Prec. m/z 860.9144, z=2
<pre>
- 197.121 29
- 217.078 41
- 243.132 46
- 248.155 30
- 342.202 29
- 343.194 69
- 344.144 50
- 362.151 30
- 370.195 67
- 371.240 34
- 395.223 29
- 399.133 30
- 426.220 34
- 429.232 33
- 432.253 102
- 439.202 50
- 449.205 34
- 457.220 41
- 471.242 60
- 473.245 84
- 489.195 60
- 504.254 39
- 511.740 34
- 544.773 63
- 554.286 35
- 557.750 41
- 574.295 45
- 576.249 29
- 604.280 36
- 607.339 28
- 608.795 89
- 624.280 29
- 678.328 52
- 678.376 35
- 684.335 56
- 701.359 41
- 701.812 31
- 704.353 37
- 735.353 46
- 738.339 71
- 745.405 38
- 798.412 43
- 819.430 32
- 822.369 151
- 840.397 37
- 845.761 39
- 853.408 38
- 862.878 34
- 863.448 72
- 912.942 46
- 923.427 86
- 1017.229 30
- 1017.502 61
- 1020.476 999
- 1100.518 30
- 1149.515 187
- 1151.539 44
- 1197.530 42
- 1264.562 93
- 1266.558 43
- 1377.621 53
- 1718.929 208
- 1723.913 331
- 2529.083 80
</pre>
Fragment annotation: 1020.476 (y10), 1149.515 (y11), 822.369 (y8), 432.253 (y4), 1264.562 (y12), 923.427 (y9), 473.245 (int(LMLD)), 1377.621 (y13), 678.328 (y6), 735.353 (y7), 798.412 (b7), 701.359 (b6)
Assignment: VLMLDEPTSGMDAVSR (prob. 0.99)
Precursor mass error: -1.7 ppm
Share of listed intensity explained: 42%
Protein: Phospholipid-transporting ATPase ABCA3 (Abca3, Q8R420)
Position in protein: 685-700
Stretches of unproven order: V1-M3, M11-D12, A13-R16

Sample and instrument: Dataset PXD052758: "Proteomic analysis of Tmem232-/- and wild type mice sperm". Sample from Mus musculus. Experimental condition: material: sperm from caudal epididymis; time: 8 weeks old; multiplexed genotypes: Tmem232 knockout and wild type. Proteolysis was carried out with trypsin. Measurements were performed with timsTOF Pro as the instrument. Fragment peaks have been charge-reduced to 1+ wherever their charge could be determined.